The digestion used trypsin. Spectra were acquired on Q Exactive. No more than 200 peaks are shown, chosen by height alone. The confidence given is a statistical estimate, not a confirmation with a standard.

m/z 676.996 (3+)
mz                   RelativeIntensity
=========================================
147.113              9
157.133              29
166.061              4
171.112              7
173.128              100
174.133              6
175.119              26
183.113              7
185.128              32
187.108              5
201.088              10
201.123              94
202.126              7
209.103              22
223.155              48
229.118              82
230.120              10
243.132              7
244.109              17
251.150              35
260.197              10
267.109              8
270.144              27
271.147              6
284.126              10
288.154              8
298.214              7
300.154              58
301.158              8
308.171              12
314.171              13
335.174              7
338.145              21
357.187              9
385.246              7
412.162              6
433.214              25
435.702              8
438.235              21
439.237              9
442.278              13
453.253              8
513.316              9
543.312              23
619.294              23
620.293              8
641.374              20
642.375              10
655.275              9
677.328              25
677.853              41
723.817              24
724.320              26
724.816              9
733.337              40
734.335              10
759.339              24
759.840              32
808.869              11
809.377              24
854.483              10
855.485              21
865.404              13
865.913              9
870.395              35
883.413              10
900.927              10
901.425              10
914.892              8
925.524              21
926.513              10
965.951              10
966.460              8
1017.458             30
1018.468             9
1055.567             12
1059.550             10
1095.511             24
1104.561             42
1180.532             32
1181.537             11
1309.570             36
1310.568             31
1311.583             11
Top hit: VEAIVAHEYFHNWSGNR
Probability: 99%
Modified residues: none
Chemical formula: C92H129N27O26
Bond coverage: 13 of 16
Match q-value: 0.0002
Observed mass: 2027.966 Da
Order taken from the database: V1-E2, S14-N16
Labelled peaks:
AI-CO internal	157.13
VA internal	171.11
y1	175.12
AI internal	185.13
EA internal	201.09
a2	201.12
a2 13C	202.13
AH internal	209.10
b2	229.12
b2 13C	230.12
HE internal	267.11
b3	300.15
b3 13C	301.16
VAH internal	308.17
EAI internal	314.17
AHE internal	338.15
y4	433.21
y7 2+	435.70
y5	619.29
y5 13C	620.29
y11 2+	723.82
y11 2+ 13C	724.32
y11 2+ 13C2	724.82
y6	733.34
y6 13C	734.34
y12 2+	759.34
y12 2+ 13C	759.84
y13 2+	808.87
y14 2+	865.40
y14 2+ 13C	865.91
y7	870.40
y15 2+	900.93
y15 2+ 13C	901.43
y8	1017.46
y8 13C	1018.47
y9	1180.53
y9 13C	1181.54
y10	1309.57
y10 13C	1310.57